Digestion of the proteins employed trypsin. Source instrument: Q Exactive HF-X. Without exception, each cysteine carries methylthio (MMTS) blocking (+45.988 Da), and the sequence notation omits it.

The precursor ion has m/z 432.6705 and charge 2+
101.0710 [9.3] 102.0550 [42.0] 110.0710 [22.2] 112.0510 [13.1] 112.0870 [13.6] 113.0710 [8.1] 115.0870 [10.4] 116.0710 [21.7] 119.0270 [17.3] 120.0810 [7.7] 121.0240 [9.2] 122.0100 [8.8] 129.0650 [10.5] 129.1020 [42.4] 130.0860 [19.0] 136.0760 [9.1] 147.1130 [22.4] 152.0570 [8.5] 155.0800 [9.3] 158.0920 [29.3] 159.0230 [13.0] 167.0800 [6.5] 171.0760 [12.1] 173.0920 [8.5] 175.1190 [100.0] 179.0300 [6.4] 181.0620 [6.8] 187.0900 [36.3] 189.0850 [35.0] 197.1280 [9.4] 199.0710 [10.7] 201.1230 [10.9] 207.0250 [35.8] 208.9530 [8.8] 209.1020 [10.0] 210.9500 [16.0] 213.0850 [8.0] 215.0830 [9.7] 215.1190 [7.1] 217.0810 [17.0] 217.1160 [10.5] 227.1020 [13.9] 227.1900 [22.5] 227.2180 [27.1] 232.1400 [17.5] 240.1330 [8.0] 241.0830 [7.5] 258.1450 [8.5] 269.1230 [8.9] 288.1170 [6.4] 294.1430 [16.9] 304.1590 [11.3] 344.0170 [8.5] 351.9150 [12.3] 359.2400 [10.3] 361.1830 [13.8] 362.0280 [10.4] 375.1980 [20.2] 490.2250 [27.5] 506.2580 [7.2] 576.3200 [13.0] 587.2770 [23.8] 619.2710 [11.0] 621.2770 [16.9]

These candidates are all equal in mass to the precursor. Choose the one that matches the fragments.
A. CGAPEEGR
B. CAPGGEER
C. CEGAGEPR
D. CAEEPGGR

A: CGAPEEGR.

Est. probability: 0.99
Assignments: 102.0550 = imm(E), 112.0870 = imm(R-NH3), 122.0100 = a1, 158.0920 = y1-NH3, 175.1190 = y1, 179.0300 = a2, 207.0250 = b2, 232.1400 = y2, 294.1430 = y5^2, 361.1830 = y3, 490.2250 = y4, 587.2770 = y5